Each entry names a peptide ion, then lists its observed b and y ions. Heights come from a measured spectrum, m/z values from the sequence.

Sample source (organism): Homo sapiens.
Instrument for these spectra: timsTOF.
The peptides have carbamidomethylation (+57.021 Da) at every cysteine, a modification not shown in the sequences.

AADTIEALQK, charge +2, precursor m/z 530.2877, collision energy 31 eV
<pre>
258.108[44] <b3>
359.156[100] <b4>
388.255[38] <y3>
459.293[38] <y4>
472.240[36] <b5>
588.335[52] <y5>
601.283[15] <b6>
672.320[14] <b7>
701.419[81] <y6>
802.467[57] <y7>
917.494[76] <y8>
988.531[28] <y9>
</pre>

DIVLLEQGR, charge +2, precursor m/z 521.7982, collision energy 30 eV
<pre>
229.118[41] <b2>
232.140[32] <y2>
328.187[47] <b3>
360.199[32] <y3>
441.271[65] <b4>
489.242[21] <y4>
554.355[20] <b5>
602.326[90] <y5>
683.397[22] <b6>
715.410[100] <y6>
811.456[27] <b7>
814.478[38] <y7>
</pre>

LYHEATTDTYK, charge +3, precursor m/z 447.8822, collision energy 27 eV
<pre>
277.155[42] <b2>
310.176[23] <y2>
358.174[27] <b6(2+)>
400.195[17] <y7(2+)>
408.698[39] <b7(2+)>
411.224[34] <y3>
414.214[51] <b3>
466.211[24] <b8(2+)>
526.251[34] <y4>
533.246[100] <y9(2+)>
543.256[33] <b4>
614.293[13] <b5>
614.778[29] <y10(2+)>
627.298[75] <y5>
715.341[12] <b6>
728.346[27] <y6>
799.383[17] <y7>
928.426[30] <y8>
</pre>

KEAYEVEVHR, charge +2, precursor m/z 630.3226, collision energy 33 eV
<pre>
258.145[71] <b2>
329.182[50] <b3>
621.288[49] <b5>
768.400[100] <y6>
931.463[58] <y7>
1002.500[35] <y8>
</pre>

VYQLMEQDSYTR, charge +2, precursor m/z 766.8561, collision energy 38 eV
<pre>
263.139[15] <b2>
276.167[41] <y2>
391.198[72] <b3>
439.230[33] <y3>
504.282[19] <b4>
526.262[100] <y4>
635.322[15] <b5>
641.289[29] <y5>
764.365[40] <b6>
769.348[16] <y6>
892.423[24] <b7>
898.390[44] <y7>
1007.450[28] <b8>
1029.431[33] <y8>
1142.515[20] <y9>
1270.573[41] <y10>
1433.637[21] <y11>
</pre>

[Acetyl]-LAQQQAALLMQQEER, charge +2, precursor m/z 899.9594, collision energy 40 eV
<pre>
355.198[58] <b3>
561.263[48] <y4>
611.315[100] <b5>
682.352[33] <b6>
689.321[52] <y5>
820.362[52] <y6>
933.446[52] <y7>
979.557[33] <b9>
1117.567[51] <y9>
1188.604[62] <y10>
</pre>

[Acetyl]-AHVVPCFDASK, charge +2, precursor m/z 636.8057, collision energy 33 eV
<pre>
251.114[35] <b2>
305.182[35] <y3>
350.182[35] <b3>
420.209[51] <y4>
449.251[34] <b4>
567.277[30] <y5>
706.334[22] <b6>
727.308[18] <y6>
824.361[83] <y7>
923.429[100] <y8>
968.429[29] <b8>
1022.498[25] <y9>
1039.467[12] <b9>
</pre>

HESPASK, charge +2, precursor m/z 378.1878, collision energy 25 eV
<pre>
234.145[38] <y2>
305.182[57] <y3>
354.141[45] <b3>
402.235[42] <y4>
451.194[27] <b4>
522.231[100] <b5>
609.263[60] <b6>
</pre>

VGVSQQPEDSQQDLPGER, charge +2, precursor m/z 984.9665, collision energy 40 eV
<pre>
361.183[46] <y3>
458.236[100] <y4>
471.256[61] <b5>
571.320[59] <y5>
599.315[69] <b6>
686.347[34] <y6>
696.367[32] <b7>
814.405[50] <y7>
825.410[24] <b8>
942.464[35] <y8>
1029.496[44] <y9>
1155.528[22] <b11>
1283.586[30] <b12>
1370.618[52] <y12>
1511.697[17] <b14>
</pre>

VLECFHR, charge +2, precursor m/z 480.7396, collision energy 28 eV
<pre>
213.160[13] <b2>
312.178[23] <y2>
459.246[12] <y3>
619.277[59] <y4>
748.320[100] <y5>
786.360[6] <b6>
861.404[14] <y6>
</pre>

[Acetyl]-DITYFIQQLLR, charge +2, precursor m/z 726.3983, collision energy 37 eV
<pre>
271.129[19] <b2>
288.203[24] <y2>
372.177[26] <b3>
401.287[48] <y3>
529.346[65] <y4>
535.240[56] <b4>
657.404[24] <y5>
682.308[44] <b5>
770.488[72] <y6>
795.392[21] <b6>
917.557[100] <y7>
923.451[21] <b7>
1051.510[23] <b8>
1080.620[75] <y8>
1181.668[55] <y9>
</pre>

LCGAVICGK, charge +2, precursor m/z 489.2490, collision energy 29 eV
<pre>
204.134[59] <y2>
331.143[24] <b3>
364.165[87] <y3>
402.181[9] <b4>
477.249[83] <y4>
501.249[52] <b5>
576.317[56] <y5>
647.354[56] <y6>
704.376[100] <y7>
774.364[34] <b7>
864.407[48] <y8>
</pre>

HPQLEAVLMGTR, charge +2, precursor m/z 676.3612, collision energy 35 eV
<pre>
235.119[54] <b2>
464.229[63] <y4>
577.313[50] <y5>
676.341[39] <b6>
676.381[97] <y6>
747.418[39] <y7>
775.410[44] <b7>
876.461[100] <y8>
888.494[33] <b8>
989.545[89] <y9>
1076.556[31] <b10>
1117.603[35] <y10>
1214.656[55] <y11>
</pre>